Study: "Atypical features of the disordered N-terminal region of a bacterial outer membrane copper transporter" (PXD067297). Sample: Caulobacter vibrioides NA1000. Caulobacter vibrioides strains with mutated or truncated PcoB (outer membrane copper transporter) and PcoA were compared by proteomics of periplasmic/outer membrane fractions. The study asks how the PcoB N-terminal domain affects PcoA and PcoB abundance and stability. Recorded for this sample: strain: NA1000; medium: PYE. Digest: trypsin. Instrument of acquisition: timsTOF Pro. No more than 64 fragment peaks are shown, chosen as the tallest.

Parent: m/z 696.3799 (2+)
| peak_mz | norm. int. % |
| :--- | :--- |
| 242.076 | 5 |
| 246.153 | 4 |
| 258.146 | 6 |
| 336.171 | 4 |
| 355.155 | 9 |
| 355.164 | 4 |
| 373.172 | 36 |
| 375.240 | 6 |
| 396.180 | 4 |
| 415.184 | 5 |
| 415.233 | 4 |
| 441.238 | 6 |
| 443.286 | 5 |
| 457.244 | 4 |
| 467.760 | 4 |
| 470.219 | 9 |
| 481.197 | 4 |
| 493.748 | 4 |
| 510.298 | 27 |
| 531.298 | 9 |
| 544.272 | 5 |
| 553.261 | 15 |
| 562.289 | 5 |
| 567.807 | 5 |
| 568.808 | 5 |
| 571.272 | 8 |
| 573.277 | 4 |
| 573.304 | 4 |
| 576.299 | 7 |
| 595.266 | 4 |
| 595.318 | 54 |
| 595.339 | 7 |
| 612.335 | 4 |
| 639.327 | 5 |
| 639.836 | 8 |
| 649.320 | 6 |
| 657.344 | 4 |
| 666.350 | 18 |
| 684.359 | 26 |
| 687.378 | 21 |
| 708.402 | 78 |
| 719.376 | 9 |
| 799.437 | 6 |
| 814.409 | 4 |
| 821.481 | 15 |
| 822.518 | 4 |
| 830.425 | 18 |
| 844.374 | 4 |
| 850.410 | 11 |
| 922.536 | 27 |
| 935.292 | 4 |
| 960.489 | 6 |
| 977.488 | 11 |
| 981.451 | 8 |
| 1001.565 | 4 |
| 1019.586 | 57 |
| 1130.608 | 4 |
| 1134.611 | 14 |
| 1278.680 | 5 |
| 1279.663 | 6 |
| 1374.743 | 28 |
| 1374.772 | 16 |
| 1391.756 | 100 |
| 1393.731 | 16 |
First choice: LGSDPTIIYGISR
ID confidence: high
Formula: C62H102N16O20; Calculated mass: 1390.7456 Da; Precursor error: -0.3 ppm; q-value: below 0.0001; Protein: Endolytic murein transglycosylase (mltG, A0A0H3C7B6); Organism: Caulobacter vibrioides; Order taken from the database: G2-S3, S12-R13
Labelled peaks:
ion	m/z
b3+	258.146
b4-H2O+	355.164
b4+	373.172
y3+	375.240
y4-NH3+	415.233
b5+	470.219
y9++	510.298
b6-H2O+	553.261
y10++	567.807
b6+	571.272
y5+	595.318
y12++	639.836
b7-H2O+	666.350
b7+	684.359
precursor-H2O++	687.378
y6+	708.402
y7+	821.481
y8+	922.536
b9+	960.489
y9-H2O+	1001.565
y9+	1019.586
b11+	1130.608
y10+	1134.611
y12+	1278.680
precursor+	1391.756